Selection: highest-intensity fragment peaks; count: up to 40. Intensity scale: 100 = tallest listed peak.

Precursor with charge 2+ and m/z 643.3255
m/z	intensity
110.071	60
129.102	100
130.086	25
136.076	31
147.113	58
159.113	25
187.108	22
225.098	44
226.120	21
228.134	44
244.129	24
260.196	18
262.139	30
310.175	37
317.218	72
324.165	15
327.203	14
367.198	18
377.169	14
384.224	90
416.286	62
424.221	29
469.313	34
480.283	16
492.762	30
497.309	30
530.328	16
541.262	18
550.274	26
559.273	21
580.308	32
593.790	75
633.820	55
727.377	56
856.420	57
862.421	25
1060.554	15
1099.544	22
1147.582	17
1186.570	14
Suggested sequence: VSDKEFGVNYK (99%)
Mods: none; Elemental formula: C58H88N14O19; Share of listed intensity explained: 52%; Cleavages seen: 9 of 10; From protein: Apolipophorin (PSYICH_LOCUS3168, A0A9P0CET2); Residues the ladder does not order: G7-V8
What each peak is: y1-H2O 129.102, y1-NH3 130.086, immonium Y 136.076, y1 147.113, a2 159.113, b2 187.108, internal DK 244.129, y2 310.175, y3 424.221, y8²⁺ 492.762, b5-H2O 541.262, y9²⁺ 550.274, b5 559.273, y5 580.308, y10²⁺ 593.790, y6 727.377, y7 856.420, b8 862.421, y9 1099.544, y10 1186.570

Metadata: Source organism: Psylliodes chrysocephalus. The sample: material: whole body, adult females (pool of 4). Peptides were generated by digestion with trypsin. Acquired on Q Exactive with HCD.